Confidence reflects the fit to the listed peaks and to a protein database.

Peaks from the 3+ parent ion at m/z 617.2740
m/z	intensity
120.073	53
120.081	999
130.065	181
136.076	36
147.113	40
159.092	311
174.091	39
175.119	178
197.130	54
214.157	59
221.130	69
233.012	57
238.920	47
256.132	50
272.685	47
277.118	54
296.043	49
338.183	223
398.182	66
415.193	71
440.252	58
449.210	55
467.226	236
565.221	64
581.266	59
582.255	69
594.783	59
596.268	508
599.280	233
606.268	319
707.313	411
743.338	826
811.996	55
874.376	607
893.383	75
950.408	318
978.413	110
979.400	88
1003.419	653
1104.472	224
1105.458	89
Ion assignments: 175.119 (y1 +R), 338.183 (y2 +Y), 467.226 (y3 +E), 596.268 (y4 +E), 743.338 (y5 +F), 874.376 (y6 +M), 1003.419 (y7 +E), 1104.472 (y8 +T), 599.280 (b5), 449.210 (y3-H2O), 581.266 (b5-H2O), 582.255 (b5-NH3), 214.157 (a2), 277.118 (internal FE), 120.081 (immonium F), 136.076 (immonium Y)
Best match: QLENNFTEMFEEYR - near certain, 99%
PTMs: none; Precursor error: +0.7 ppm; Explained intensity: 64%; Backbone bonds with an ion: 9 of 13; Protein match: Protein FAM98A (LOC113505056, A0A7E5WRW4); Protein positions: 203-216; Species: Trichoplusia ni; Order not fixed by the main ion series: Q1-N5

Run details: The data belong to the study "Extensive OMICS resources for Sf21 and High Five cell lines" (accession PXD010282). Organisms in this study: Spodoptera frugiperda and Trichoplusia ni. Experimental condition: strain: High Five; material: cells; extract: tryptic peptides, high pH reversed-phase prefractionated; method: MaxQuant Andromeda peak list, HCD FTMS. The digest was prepared with trypsin. Fragment peaks have been charge-reduced to 1+ wherever their charge could be determined.